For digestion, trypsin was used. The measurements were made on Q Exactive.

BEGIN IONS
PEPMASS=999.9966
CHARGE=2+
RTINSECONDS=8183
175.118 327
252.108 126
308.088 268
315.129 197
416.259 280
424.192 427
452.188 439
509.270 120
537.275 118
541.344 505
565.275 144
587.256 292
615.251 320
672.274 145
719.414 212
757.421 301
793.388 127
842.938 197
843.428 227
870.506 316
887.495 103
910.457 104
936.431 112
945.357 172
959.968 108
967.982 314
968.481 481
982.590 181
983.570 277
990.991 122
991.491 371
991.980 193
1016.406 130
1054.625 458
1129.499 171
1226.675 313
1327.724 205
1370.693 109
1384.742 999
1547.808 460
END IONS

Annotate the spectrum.
175.118 y1, 252.108 int. NH, 315.129 b3, 424.192 a4, 452.188 b4, 541.344 y5, 587.256 a5, 615.251 b5, 672.274 b6, 757.421 y7, 842.938 y16²⁺, 870.506 y8, 945.357 b9, 990.991 prec-H2O²⁺, 991.491 prec-NH3²⁺, 1016.406 b10, 1054.625 y10, 1129.499 b11, 1226.675 y12, 1327.724 y13, 1384.742 y14, 1547.808 y15

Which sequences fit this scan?
#1 AENHYGTGDAIISEPVVAR, very strong, 99%

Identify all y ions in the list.
y1, y5, y7, y8, y10, y12, y13, y14, y15 and y16.

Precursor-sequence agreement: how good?
Calculation gives m/z 999.9976, hence an error of -1.0 ppm.

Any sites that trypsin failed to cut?
Missed cleavages: none.

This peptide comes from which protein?
Titin isoform X1 (ttn.1, A0AC58GHJ4), residues 13786 to 13804.